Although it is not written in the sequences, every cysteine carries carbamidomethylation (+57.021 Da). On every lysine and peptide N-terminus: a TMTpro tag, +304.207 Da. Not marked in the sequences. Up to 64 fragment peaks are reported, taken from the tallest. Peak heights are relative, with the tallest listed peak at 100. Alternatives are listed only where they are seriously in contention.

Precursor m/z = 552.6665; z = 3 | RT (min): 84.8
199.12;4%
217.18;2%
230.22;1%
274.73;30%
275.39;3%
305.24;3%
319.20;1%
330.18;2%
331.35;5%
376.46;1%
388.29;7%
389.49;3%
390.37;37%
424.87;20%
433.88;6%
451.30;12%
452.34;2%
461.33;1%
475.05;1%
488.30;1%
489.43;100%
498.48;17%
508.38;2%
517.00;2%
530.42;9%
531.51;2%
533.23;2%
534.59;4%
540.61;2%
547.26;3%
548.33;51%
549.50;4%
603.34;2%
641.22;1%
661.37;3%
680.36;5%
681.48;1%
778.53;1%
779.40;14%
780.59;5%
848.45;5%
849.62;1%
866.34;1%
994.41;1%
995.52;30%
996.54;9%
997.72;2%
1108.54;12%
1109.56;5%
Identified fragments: 451.30 -> y1, 548.33 -> y2, 274.73 -> y2^2+, 661.37 -> y3, 331.35 -> y3^2+, 680.36 -> b3, 779.40 -> b4, 390.37 -> b4^2+, 433.88 -> b5^2+, 995.52 -> b6, 498.48 -> b6^2+, 1108.54 -> b7, 530.42 -> y2-18, 848.45 -> b5-18, 424.87 -> b5-18^2+, 452.34 -> y1 iso1, 531.51 -> y2-18 iso1, 549.50 -> y2 iso1, 681.48 -> b3 iso1, 780.59 -> b4 iso1, 849.62 -> b5-18 iso1, 996.54 -> b6 iso1, 1109.56 -> b7 iso1
Peptide matches:
#1 VEFVSELPK: 99%
Mods: only the fixed ones; Formula: C65[13C]14H128N12[15N]4O21; Bond coverage: 6 of 8; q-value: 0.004; Organism: Mus musculus; Measured neutral mass: 1654.978 Da; Order taken from the database: V1-F3

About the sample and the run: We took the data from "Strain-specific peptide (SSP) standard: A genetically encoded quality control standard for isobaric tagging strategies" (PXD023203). Sample organism: Mus musculus. Experimental condition: material: liver; mixed channels: liver from 8 mouse strains (129S1/SvImJ, A/J, C57BL/6J, CAST/EiJ, NOD/ShiLtJ, NZO/HlLtJ, PWK/PhJ, WSB/EiJ). Proteins were cut into peptides with trypsin. Precursors were fragmented using CID; instrument: Orbitrap Eclipse. Low-resolution MS/MS; allow 0.5 m/z on fragment masses.